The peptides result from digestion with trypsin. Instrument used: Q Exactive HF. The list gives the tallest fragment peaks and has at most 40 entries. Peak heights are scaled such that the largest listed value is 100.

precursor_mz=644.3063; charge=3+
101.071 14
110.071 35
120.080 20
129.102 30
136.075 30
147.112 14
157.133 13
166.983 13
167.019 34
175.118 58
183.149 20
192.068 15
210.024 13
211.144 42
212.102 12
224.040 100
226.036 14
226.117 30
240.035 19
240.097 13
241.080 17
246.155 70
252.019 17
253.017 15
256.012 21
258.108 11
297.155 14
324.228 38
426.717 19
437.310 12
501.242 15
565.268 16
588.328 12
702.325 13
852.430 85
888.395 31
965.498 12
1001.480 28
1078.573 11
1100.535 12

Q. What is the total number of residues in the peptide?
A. Its length is 17 residues.

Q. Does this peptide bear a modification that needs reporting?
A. No, nothing to report.

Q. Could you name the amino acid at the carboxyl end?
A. R, that is, arginine.

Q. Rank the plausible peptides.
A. {"QENPQAYVLGEHFGDAR": "99%"}

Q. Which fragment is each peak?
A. 246.155 (y2), 175.118 (y1), 110.071 (imm H), 888.395 (y8), 136.075 (imm Y), 1001.480 (y9), 120.080 (imm F), 241.080 (b2-NH3), 565.268 (y5), 501.242 (y9++), 101.071 (a1), 297.155 (int(PQA)), 240.097 (b2-H2O), 702.325 (y6), 1100.535 (b10), 258.108 (b2)

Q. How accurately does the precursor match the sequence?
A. The theoretical value, m/z 644.3063, yields a relative error of +0.1 ppm.

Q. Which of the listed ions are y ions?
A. y1, y2, y5, y6, y8 and y9.

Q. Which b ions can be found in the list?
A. b2 and b10.